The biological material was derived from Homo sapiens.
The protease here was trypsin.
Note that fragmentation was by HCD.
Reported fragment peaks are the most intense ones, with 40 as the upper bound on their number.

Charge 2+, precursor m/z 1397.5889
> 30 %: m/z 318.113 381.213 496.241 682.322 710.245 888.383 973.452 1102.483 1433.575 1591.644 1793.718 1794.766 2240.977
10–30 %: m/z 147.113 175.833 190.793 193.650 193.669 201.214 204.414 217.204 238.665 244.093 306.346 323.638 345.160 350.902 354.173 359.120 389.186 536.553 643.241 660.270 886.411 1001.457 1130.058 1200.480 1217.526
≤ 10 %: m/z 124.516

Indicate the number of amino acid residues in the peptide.
The peptide has 25 residues.

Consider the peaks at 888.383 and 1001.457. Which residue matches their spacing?
The match is leucine or isoleucine (L/I): gap 113.074, residue mass 113.084.

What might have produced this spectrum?
ADMVNEDLLSDGTSEN(deam)ESGFWDSFK
Confidence: 0.99

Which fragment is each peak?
[(147.113, "y1"), (381.213, "y3"), (496.241, "y4"), (682.322, "y5"), (886.411, "y7"), (973.452, "y8"), (1102.483, "y9"), (1217.526, "y10"), (1433.575, "y12"), (1591.644, "y14"), (1793.718, "y16"), (318.113, "b3"), (660.270, "b6"), (888.383, "b8"), (1001.457, "b9"), (1200.480, "y10-NH3"), (643.241, "b6-NH3"), (244.093, "internal NE"), (345.160, "internal MVN"), (359.120, "internal NED")]